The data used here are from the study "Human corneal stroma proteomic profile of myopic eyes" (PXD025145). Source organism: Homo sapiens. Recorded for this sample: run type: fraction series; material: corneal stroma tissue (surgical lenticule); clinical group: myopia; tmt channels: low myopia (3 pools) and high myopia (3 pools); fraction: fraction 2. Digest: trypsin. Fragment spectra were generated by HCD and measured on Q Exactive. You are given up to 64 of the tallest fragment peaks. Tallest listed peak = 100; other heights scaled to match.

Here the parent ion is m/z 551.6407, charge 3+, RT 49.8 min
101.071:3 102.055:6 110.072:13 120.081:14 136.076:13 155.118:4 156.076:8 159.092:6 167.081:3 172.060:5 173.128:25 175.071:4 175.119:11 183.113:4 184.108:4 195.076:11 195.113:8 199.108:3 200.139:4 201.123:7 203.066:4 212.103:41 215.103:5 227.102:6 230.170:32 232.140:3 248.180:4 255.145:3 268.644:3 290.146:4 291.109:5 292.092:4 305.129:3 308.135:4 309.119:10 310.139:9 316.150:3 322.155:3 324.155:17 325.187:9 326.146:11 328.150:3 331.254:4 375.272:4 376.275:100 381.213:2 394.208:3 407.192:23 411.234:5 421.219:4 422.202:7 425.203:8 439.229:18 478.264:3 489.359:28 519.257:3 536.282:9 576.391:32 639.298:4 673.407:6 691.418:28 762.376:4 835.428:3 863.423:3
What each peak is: 376.275 (y1 +K[TMT6plex]) | 489.359 (y2 +L) | 576.391 (y3 +S) | 691.418 (y4 +D) | 212.103 (b2 +NP) | 326.146 (b3 +N) | 439.229 (b4 +L) | 536.282 (b5 +P) | 762.376 (b7 +PE) | 863.423 (b8 +T) | 673.407 (y4-H2O) | 195.076 (b2-NH3) | 308.135 (b3-H2O) | 309.119 (b3-NH3) | 421.219 (b4-H2O) | 422.202 (b4-NH3) | 519.257 (b5-NH3) | 184.108 (a2) | 411.234 (a4) | 835.428 (a8) | 173.128 (internal TV-CO) | 175.071 (internal DS-CO) | 183.113 (internal TV-H2O) | 195.113 (internal PP) | 199.108 (internal PE-CO) | 201.123 (internal TV) | 203.066 (internal DS) | 215.103 (internal VD) | 227.102 (internal PE) | 310.139 (internal PET-H2O) | 316.150 (internal TVD) | 324.155 (internal PPE) | 325.187 (internal PNL) | 328.150 (internal PET) | 425.203 (internal PPET) | 639.298 (internal PPETVD) | 102.055 (immonium E) | 230.170 (whole tag)
Peptide: NPNLPPETVDSLK[TMT6plex]
How sure: high, 99%
Monoisotopic mass: 1651.8984 Da
Share of listed intensity explained: 77%
Bond coverage: 10 of 12
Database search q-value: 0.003
Source protein: Apolipoprotein D (APOD, P05090)
Position in protein: 152-164
Neutral mass: 1651.900 Da